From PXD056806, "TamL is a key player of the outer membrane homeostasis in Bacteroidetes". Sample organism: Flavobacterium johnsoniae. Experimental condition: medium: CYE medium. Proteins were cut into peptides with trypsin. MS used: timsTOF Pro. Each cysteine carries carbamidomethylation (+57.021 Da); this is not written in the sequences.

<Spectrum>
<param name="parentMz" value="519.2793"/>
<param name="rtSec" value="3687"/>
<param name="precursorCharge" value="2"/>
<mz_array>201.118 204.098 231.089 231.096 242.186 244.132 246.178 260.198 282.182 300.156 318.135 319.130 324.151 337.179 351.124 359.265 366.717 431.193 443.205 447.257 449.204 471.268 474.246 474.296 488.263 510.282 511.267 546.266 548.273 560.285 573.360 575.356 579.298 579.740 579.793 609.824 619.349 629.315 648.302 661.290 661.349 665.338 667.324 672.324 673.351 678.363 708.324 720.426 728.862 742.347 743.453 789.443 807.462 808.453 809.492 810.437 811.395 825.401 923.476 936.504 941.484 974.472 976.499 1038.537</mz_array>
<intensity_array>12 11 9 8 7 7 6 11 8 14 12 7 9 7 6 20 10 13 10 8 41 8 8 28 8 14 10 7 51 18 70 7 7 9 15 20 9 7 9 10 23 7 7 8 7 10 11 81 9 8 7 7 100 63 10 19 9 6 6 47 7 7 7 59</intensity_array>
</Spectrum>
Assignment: TESFVDVLK
Estimated confidence: 0.99
Modifications: none
Chemical formula: C47H76N10O16
Calculated monoisotopic mass: 1036.5441 Da
Error: -0.0 ppm
Explained intensity: 43%
Backbone bonds with an ion: 7 of 8
Residues the ladder does not order: L8-K9
Matched peaks:
b2: 231.096
y2-H2O: 242.186
y2: 260.198
b3: 318.135
y3: 359.265
internal SFVD: 449.204
y4: 474.296
parent-H2O²⁺: 510.282
b5-H2O: 546.266
y5: 573.360
b6-H2O: 661.290
y6: 720.426
y7-H2O: 789.443
y7: 807.462
y8: 936.504